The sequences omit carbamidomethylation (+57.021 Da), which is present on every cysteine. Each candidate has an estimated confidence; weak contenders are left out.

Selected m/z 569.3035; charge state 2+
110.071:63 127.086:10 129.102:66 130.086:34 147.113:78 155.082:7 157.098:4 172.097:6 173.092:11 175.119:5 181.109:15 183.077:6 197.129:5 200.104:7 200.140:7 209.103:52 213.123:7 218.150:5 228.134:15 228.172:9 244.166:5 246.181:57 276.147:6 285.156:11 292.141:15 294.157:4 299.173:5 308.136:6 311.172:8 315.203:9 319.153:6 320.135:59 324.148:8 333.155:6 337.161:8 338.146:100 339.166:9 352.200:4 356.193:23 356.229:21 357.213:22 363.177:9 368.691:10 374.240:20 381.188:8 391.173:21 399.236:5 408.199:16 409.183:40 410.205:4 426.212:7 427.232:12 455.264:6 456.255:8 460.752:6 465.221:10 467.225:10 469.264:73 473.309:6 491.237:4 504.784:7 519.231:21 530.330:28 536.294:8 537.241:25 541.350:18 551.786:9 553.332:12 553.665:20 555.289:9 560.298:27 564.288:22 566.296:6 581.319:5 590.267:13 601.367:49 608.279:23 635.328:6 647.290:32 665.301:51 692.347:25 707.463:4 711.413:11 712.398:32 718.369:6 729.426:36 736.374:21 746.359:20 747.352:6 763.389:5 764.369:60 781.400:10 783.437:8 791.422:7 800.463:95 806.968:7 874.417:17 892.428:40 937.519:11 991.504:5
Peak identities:
147.113 → y1
246.181 → y2
374.240 → y3
473.309 → y4
530.330 → y5
601.367 → y6
729.426 → y7
800.463 → y8
937.519 → y9
469.264 → y9^2+
504.784 → y10^2+
338.146 → b3
409.183 → b4
537.241 → b5
608.279 → b6
665.301 → b7
333.155 → b7^2+
764.369 → b8
892.428 → b9
991.504 → b10
129.102 → y1-H2O
130.086 → y1-NH3
228.172 → y2-H2O
356.229 → y3-H2O
357.213 → y3-NH3
712.398 → y7-NH3
783.437 → y8-NH3
460.752 → y9-NH3^2+
183.077 → b2-H2O
320.135 → b3-H2O
391.173 → b4-H2O
519.231 → b5-H2O
590.267 → b6-H2O
647.290 → b7-H2O
324.148 → b7-H2O^2+
746.359 → b8-H2O
874.417 → b9-H2O
173.092 → a2
381.188 → a4
736.374 → a8
560.298 → p-H2O^2+
157.098 → internal GV
181.109 → internal AH-CO
200.104 → internal AQ
200.140 → internal VQ-CO
209.103 → internal AH
228.134 → internal VQ
285.156 → internal GVQ
337.161 → internal HAQ
356.193 → internal QAGV
408.199 → internal AHAQ
110.071 → imm H
ID: EAHAQAGVQVK
Probability correct: 0.99
Alternative assignments: none found
Mods: none | Molecular formula: C48H80N16O16 | Calculated mass: 1136.5938 Da | Error: -1.2 ppm | Backbone bonds with an ion: 10 of 10 | Protein match: Histone deacetylase 4 (HDAC4, P56524) | Location: 549-559 | Protein's organism: Homo sapiens | Measured neutral mass: 1136.592 Da | Residues whose order the peaks leave open: none

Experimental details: Sample: Homo sapiens. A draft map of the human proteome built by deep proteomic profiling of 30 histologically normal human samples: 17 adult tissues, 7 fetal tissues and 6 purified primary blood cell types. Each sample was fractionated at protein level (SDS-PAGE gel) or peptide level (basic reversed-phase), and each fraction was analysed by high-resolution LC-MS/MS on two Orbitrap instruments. Sample conditions: clinical group: histologically normal; time: adult; material: frontal cortex; extract: basic reversed-phase peptide fractionation; method: basic reversed-phase fractionation, LTQ Orbitrap Elite; fraction: 13. Digested with trypsin. Ion dissociation was performed by HCD.